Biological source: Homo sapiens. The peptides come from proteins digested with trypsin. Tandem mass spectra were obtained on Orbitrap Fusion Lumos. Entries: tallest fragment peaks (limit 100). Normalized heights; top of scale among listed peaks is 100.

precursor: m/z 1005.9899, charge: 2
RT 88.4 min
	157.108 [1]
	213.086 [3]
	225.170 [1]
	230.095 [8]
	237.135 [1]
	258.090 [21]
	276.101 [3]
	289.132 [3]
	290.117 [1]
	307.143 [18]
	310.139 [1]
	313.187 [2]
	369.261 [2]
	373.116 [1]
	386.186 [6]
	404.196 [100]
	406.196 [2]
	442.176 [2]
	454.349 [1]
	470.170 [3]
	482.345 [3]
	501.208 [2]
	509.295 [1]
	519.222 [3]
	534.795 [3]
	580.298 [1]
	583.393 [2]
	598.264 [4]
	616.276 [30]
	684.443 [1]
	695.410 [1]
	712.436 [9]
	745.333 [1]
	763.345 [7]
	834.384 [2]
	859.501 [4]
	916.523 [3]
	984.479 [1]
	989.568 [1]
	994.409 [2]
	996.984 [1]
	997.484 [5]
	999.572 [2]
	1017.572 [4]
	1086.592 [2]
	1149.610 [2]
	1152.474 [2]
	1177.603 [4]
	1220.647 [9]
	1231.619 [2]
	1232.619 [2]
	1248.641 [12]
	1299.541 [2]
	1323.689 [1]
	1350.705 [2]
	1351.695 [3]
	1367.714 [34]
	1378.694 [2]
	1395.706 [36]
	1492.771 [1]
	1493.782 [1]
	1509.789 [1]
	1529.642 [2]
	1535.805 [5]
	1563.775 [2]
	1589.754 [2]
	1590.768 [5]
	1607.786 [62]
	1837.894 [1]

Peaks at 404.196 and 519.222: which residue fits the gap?
A gap of 115.026 fits aspartate (D), residue mass 115.027.

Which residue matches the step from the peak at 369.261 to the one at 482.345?
Spacing 113.084 -> leucine or isoleucine (L/I), residue mass 113.084.

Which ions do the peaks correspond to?
213.086: int PD | 230.095: int PC[Carbamidomethyl]-CO | 258.090: int PC[Carbamidomethyl] | 289.132: y2-H2O | 290.117: y2-NH3 | 307.143: y2 | 310.139: int PDP | 369.261: b3 | 373.116: int DPC[Carbamidomethyl] | 386.186: y3-H2O | 404.196: y3 | 454.349: a4 | 470.170: int PDPC[Carbamidomethyl] | 482.345: b4 | 501.208: y4-H2O | 509.295: b9^2 | 519.222: y4 | 580.298: b10-H2O^2 | 583.393: b5 | 598.264: y5-H2O | 616.276: y5 | 684.443: a6 | 695.410: b6-NH3 | 712.436: b6 | 745.333: y6-H2O | 763.345: y6 | 834.384: y7 | 859.501: b7 | 916.523: b8 | 994.409: y8 | 996.984: precursor-H2O^2 | 997.484: precursor-NH3^2 | 999.572: b9-H2O | 1017.572: b9 | 1149.610: a10 | 1152.474: y10 | 1177.603: b10 | 1220.647: a11 | 1231.619: b11-NH3 | 1232.619: b11-NH3 13C | 1248.641: b11 | 1299.541: y11 | 1367.714: a12 | 1378.694: b12-NH3 | 1395.706: b12 | 1492.771: b13 | 1493.782: b13 13C | 1529.642: y13 | 1590.768: b14-NH3 | 1607.786: b14

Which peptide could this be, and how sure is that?
RIVITEFGTC[Carbamidomethyl]AFPDPC[Carbamidomethyl]K
Estimated confidence: 99%
Other candidates: none found

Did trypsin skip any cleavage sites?
The number of missed sites is 1: after R1.

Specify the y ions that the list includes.
y2, y3, y4, y5, y6, y7, y8, y10, y11 and y13.